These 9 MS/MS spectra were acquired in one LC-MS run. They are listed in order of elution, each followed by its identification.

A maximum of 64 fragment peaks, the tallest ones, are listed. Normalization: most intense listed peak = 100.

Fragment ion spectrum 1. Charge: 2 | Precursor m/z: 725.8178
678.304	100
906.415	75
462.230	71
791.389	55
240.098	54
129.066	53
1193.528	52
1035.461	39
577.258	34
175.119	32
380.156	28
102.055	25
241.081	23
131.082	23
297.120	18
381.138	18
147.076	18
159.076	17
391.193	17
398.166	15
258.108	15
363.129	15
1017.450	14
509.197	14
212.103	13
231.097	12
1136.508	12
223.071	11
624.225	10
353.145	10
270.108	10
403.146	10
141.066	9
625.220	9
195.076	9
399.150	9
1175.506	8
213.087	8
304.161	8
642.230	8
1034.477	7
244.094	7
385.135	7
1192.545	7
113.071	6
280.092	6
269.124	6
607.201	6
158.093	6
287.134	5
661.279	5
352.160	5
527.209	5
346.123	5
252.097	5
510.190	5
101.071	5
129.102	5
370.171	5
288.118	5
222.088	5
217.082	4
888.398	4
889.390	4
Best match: EQGTQ(deam)DITDASER
Match confidence: confident
Elemental formula: C56H91N17O28; Taxon: Homo sapiens; Residues whose order the peaks leave open: E1-Q2
Annotation: 175.12 -> y1+ | 304.16 -> y2+ | 391.19 -> y3+ | 462.23 -> y4+ | 577.26 -> y5+ | 678.30 -> y6+ | 791.39 -> y7+ | 906.42 -> y8+ | 1035.46 -> y9+ | 1136.51 -> y10+ | 1193.53 -> y11+ | 258.11 -> b2+ | 158.09 -> y1-NH3+ | 661.28 -> y6-NH3+ | 888.40 -> y8-H2O+ | 889.39 -> y8-NH3+ | 1017.45 -> y9-H2O+ | 1175.51 -> y11-H2O+ | 240.10 -> b2-H2O+ | 241.08 -> b2-NH3+ | 297.12 -> b3-H2O+ | 398.17 -> b4-H2O+ | 399.15 -> b4-NH3+ | 527.21 -> b5-H2O+ | 642.23 -> b6-H2O+ | 102.06 -> a1+ | 287.13 -> a3+ | 131.08 -> int GT-CO | 141.07 -> int GT-H2O | 159.08 -> int GT | 213.09 -> int TQ(deam)-H2O | 217.08 -> int TD | 231.10 -> int TQ(deam) | 270.11 -> int GTQ(deam)-H2O | 288.12 -> int GTQ(deam) | 346.12 -> int TQ(deam)D | 403.15 -> int GTQ(deam)D | 101.07 -> Q immonium

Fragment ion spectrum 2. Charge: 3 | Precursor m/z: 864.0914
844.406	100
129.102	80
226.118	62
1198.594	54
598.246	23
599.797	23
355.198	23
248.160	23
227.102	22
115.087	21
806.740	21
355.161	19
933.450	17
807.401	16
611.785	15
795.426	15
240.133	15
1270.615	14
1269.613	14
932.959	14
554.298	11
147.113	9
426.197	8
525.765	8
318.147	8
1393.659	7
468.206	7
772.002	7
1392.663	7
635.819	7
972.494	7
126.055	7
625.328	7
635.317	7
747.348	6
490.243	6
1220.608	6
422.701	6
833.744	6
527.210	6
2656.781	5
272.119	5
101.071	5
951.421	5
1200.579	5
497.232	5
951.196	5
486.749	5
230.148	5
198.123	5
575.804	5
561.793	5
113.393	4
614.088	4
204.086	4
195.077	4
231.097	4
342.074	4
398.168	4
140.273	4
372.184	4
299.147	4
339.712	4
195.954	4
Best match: GDPQEAKPQEAAVAPEKPPASDETK
Match confidence: confident
Elemental formula: C110H176N30O42; Taxon: Homo sapiens; Residues whose order the peaks leave open: G1-D2, P3-Q4, P8-A12, P15-E16, P19-E23
Annotation: 147.11 -> y1+ | 248.16 -> y2+ | 747.35 -> y7+ | 844.41 -> y8+ | 422.70 -> y8++ | 972.49 -> y9+ | 486.75 -> y9++ | 1198.59 -> y11+ | 599.80 -> y11++ | 1269.61 -> y12+ | 635.32 -> y12++ | 932.96 -> y18++ | 806.74 -> y23+++ | 398.17 -> b4+ | 527.21 -> b5+ | 598.25 -> b6+ | 611.79 -> b12++ | 1392.66 -> b14+ | 129.10 -> y1-H2O+ | 230.15 -> y2-H2O+ | 1200.58 -> y23-H2O++ | 355.16 -> b7-NH3++ | 933.45 -> b9-H2O+ | 198.12 -> int PQ-CO | 226.12 -> int PQ | 227.10 -> int PE | 231.10 -> int ET | 355.20 -> int PEK | 426.20 -> int PQEA | 468.21 -> int PPASD | 497.23 -> int PQEAA | 101.07 -> Q immonium | 635.82 -> y12++ isotope | 1270.62 -> y12+ isotope | 1393.66 -> b14+ isotope

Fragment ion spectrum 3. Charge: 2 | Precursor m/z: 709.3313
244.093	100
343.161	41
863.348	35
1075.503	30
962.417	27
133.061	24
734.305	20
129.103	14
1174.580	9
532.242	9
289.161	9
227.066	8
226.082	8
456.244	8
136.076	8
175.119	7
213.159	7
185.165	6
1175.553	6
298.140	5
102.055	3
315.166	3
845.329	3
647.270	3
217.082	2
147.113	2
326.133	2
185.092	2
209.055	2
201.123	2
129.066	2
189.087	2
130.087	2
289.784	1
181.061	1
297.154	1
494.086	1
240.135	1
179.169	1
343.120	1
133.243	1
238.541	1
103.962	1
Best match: DQVLVESDNENR
Match confidence: confident
Elemental formula: C56H92N18O25; Residues whose order the peaks leave open: D1-Q2, N9-E10
Annotation: 175.12 -> y1+ | 289.16 -> y2+ | 532.24 -> y4+ | 647.27 -> y5+ | 734.31 -> y6+ | 863.35 -> y7+ | 962.42 -> y8+ | 1075.50 -> y9+ | 244.09 -> b2+ | 343.16 -> b3+ | 456.24 -> b4+ | 845.33 -> y7-H2O+ | 226.08 -> b2-H2O+ | 227.07 -> b2-NH3+ | 326.13 -> b3-NH3+ | 315.17 -> a3+ | 185.17 -> int VL-CO | 189.09 -> int ES-CO | 213.16 -> int VL | 217.08 -> int ES | 102.06 -> E immonium

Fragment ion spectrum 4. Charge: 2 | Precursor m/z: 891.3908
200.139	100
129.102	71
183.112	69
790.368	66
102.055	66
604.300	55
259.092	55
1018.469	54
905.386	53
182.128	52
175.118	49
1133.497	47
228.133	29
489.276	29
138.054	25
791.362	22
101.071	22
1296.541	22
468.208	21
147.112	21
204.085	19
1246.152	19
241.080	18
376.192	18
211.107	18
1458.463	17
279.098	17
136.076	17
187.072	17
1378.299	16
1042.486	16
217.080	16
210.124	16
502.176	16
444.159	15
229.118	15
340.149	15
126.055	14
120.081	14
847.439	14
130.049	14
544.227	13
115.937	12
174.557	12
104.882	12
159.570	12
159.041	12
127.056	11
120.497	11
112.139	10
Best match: QVEEYDLDADDINSR
Match confidence: confident
Elemental formula: C73H112N20O32; Taxon: Homo sapiens; Residues whose order the peaks leave open: Q1-V2, E3-Y5, A9-D10, N13-S14
Annotation: 175.12 -> y1+ | 376.19 -> y3+ | 489.28 -> y4+ | 604.30 -> y5+ | 790.37 -> y7+ | 905.39 -> y8+ | 1018.47 -> y9+ | 1133.50 -> y10+ | 228.13 -> b2+ | 210.12 -> b2-H2O+ | 211.11 -> b2-NH3+ | 340.15 -> b3-NH3+ | 468.21 -> b4-H2O+ | 101.07 -> a1+ | 200.14 -> a2+ | 187.07 -> int DA | 229.12 -> int VE | 241.08 -> int EE-H2O | 259.09 -> int EE | 279.10 -> int YD | 102.06 -> E immonium | 136.08 -> Y immonium

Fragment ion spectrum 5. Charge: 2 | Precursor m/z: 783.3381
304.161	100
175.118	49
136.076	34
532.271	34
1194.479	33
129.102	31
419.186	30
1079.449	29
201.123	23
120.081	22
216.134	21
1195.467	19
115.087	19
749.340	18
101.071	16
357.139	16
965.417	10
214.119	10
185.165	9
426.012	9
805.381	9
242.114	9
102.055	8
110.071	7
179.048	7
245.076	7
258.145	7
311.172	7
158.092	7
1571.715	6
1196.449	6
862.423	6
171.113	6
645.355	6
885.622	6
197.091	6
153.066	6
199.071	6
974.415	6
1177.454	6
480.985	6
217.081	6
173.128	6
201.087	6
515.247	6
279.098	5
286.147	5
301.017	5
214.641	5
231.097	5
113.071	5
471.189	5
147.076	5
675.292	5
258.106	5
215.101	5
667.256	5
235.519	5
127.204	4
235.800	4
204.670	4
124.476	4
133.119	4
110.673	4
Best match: (carb)-ATRDNC(cam)C(cam)ILDER
Match confidence: fairly confident
Elemental formula: C59H100N22O24S2; Taxon: Homo sapiens; Residues whose order the peaks leave open: A1-R3
Annotation: 175.12 -> y1+ | 304.16 -> y2+ | 419.19 -> y3+ | 532.27 -> y4+ | 645.36 -> y5+ | 805.38 -> y6+ | 965.42 -> y7+ | 1079.45 -> y8+ | 1194.48 -> y9+ | 158.09 -> y1-NH3+ | 286.15 -> y2-H2O+ | 515.25 -> y4-NH3+ | 1177.45 -> y9-NH3+ | 217.08 -> int DE-CO | 245.08 -> int DE | 102.06 -> E immonium

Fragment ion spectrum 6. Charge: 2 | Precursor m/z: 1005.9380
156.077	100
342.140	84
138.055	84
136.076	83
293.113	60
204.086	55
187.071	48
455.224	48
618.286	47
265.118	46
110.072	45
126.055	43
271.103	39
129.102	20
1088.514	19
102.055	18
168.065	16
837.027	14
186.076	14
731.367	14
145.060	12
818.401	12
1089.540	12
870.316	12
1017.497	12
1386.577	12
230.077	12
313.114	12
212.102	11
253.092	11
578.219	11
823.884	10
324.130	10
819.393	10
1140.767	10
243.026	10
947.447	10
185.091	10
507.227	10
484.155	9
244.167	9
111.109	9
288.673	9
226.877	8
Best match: YEGSGEDGGAAAQSLYIAN(deam)H
Match confidence: fairly confident
Elemental formula: C85H123N23O34; Taxon: Homo sapiens; Residues whose order the peaks leave open: Y1-E2, G3-A11, A12-Q13
Annotation: 156.08 -> y1+ | 271.10 -> y2+ | 342.14 -> y3+ | 455.22 -> y4+ | 618.29 -> y5+ | 731.37 -> y6+ | 818.40 -> y7+ | 1017.50 -> y9+ | 293.11 -> b2+ | 253.09 -> y2-H2O+ | 324.13 -> y3-H2O+ | 265.12 -> a2+ | 145.06 -> int GS | 187.07 -> int EG | 230.08 -> int DGG | 102.06 -> E immonium | 110.07 -> H immonium | 136.08 -> Y immonium

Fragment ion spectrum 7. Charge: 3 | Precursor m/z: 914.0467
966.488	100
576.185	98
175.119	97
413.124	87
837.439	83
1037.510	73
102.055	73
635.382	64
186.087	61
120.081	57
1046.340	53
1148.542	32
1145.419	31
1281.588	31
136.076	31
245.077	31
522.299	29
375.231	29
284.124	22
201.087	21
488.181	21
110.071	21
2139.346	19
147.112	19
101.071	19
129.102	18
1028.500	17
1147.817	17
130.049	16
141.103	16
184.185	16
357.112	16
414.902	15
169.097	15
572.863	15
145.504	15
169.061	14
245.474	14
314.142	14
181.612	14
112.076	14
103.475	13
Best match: DC(cam)HYPEDEVGQEDEAESDIFSIR
Match confidence: confident
Elemental formula: C114H166N30O47S; Taxon: Homo sapiens; Residues whose order the peaks leave open: D1-H3, P5-E8, G10-E12, D13-E14, S17-D18, S21-I22
Annotation: 175.12 -> y1+ | 375.23 -> y3+ | 522.30 -> y4+ | 635.38 -> y5+ | 837.44 -> y7+ | 966.49 -> y8+ | 1037.51 -> y9+ | 1281.59 -> y11+ | 413.12 -> b3+ | 576.19 -> b4+ | 1046.34 -> b8+ | 1145.42 -> b9+ | 1148.54 -> y10-H2O+ | 186.09 -> int GQ | 201.09 -> int EA | 245.08 -> int ED | 101.07 -> Q immonium | 102.06 -> E immonium | 110.07 -> H immonium | 120.08 -> F immonium | 136.08 -> Y immonium

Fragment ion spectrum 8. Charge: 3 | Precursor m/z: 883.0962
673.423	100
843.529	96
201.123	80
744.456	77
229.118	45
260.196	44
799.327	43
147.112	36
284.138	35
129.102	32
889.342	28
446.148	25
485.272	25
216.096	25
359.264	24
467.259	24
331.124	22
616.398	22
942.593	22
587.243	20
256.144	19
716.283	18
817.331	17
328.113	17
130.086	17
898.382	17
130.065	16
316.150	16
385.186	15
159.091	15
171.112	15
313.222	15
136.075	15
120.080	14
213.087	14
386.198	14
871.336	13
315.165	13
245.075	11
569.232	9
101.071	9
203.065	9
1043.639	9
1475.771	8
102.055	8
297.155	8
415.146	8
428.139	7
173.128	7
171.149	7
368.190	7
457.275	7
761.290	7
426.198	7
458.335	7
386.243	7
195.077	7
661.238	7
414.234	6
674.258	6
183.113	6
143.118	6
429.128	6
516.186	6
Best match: N(deam)LSQDDSQPWTSDETVVAGGTVVLK
Match confidence: fairly confident
Close rivals: NLSQ(deam)DDSQPWTSDETVVAGGTVVLK, doubtful
The doubt is over which residue is modified.
Elemental formula: C113H179N29O44; Taxon: Homo sapiens; Residues whose order the peaks leave open: N1-L2, Q4-D6, P9-W10, T11-E14, G20-T21
Annotation (first sequence): 147.11 -> y1+ | 260.20 -> y2+ | 359.26 -> y3+ | 458.34 -> y4+ | 616.40 -> y6+ | 673.42 -> y7+ | 744.46 -> y8+ | 843.53 -> y9+ | 942.59 -> y10+ | 1043.64 -> y11+ | 1475.77 -> y15+ | 229.12 -> b2+ | 316.15 -> b3+ | 674.26 -> b6+ | 761.29 -> b7+ | 889.34 -> b8+ | 129.10 -> y1-H2O+ | 130.09 -> y1-NH3+ | 426.20 -> b4-H2O+ | 871.34 -> b8-H2O+ | 201.12 -> a2+ | 143.12 -> int VA-CO | 171.11 -> int VA | 203.07 -> int DS | 216.10 -> int SQ | 245.08 -> int DE | 256.14 -> int PW-CO | 284.14 -> int PW | 315.17 -> int GGTV | 331.12 -> int SQD | 385.19 -> int PWT | 446.15 -> int SQDD | 587.24 -> int PWTSD | 716.28 -> int PWTSDE | 101.07 -> Q immonium | 102.06 -> E immonium | 159.09 -> W immonium

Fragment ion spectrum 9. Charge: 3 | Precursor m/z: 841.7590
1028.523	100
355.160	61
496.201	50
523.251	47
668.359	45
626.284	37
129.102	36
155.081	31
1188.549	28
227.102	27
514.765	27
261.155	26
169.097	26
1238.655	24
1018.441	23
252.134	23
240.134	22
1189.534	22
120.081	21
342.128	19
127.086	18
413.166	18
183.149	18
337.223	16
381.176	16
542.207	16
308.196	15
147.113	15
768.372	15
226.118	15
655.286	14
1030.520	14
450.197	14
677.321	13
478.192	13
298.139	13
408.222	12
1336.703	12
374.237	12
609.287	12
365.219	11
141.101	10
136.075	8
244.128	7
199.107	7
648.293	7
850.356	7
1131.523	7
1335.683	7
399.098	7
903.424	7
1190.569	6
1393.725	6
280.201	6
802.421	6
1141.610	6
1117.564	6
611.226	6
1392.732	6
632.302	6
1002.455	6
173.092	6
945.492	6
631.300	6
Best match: PAPAADPGPEDIGPPIPEADELLNK
Match confidence: confident
Elemental formula: C112H175N27O39; Taxon: Homo sapiens; Residues whose order the peaks leave open: P1-A2, P3-A5, P7-G8, P9-E10, P17-E18, A19-L22
Annotation: 147.11 -> y1+ | 261.16 -> y2+ | 374.24 -> y3+ | 802.42 -> y7+ | 1028.52 -> y9+ | 514.77 -> y9++ | 1141.61 -> y10+ | 1238.66 -> y11+ | 668.36 -> y12++ | 1392.73 -> y13+ | 169.10 -> b2+ | 408.22 -> b5+ | 523.25 -> b6+ | 677.32 -> b8+ | 903.42 -> b10+ | 1018.44 -> b11+ | 1131.52 -> b12+ | 1188.55 -> b13+ | 129.10 -> y1-H2O+ | 244.13 -> y2-NH3+ | 141.10 -> a2+ | 240.13 -> int APA | 252.13 -> int PGP | 298.14 -> int PEA | 308.20 -> int PPI | 342.13 -> int PED | 355.16 -> int PAAD | 365.22 -> int IGPP | 381.18 -> int PGPE | 413.17 -> int PEAD | 496.20 -> int PGPED | 542.21 -> int PEADE | 609.29 -> int PGPEDI | 1393.73 -> y13+ isotope

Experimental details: The biological material was derived from Homo sapiens. For these spectra the fragmentation method was HCD.